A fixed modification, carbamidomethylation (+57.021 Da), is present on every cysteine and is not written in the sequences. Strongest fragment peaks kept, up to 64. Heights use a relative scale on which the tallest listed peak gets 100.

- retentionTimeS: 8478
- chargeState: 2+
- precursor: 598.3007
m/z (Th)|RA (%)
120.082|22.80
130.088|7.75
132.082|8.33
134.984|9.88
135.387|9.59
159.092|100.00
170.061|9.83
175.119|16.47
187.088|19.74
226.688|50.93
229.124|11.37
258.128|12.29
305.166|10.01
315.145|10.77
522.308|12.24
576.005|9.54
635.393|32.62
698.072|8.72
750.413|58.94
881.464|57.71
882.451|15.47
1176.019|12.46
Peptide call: GAWMDLSIFR
How sure: 99%
Other candidates: none in contention
Chemical formula: C55H82N14O14S; Monoisotopic mass: 1194.5856 Da; Explained intensity: 63%; Backbone bonds with an ion: 5 of 9; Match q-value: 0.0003
Matched peaks:
120.082: imm. F
159.092: imm. W
175.119: y1
305.166: y2-NH3
315.145: b3
522.308: y4
635.393: y5
750.413: y6
881.464: y7

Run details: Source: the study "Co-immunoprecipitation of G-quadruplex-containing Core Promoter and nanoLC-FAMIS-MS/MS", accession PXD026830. Biological source: Homo sapiens. The study asks how G-quadruplex structures in core promoter DNA influence transcription by identifying nuclear proteins that bind a biotin-labeled G4-forming core promoter DNA. Pull-downs with HEK293T nuclear extract were done with or without the G4-stabilizing ligand TMPyP4 (20 µM). Experimental condition: strain: HEK293T; material: nuclear extract; extract: pull-down with biotinylated G4-containing core promoter DNA; treatment: TMPyP4; dose: 20 µM. Digest: trypsin. MS/MS on Orbitrap Exploris 480, fragmentation by HCD.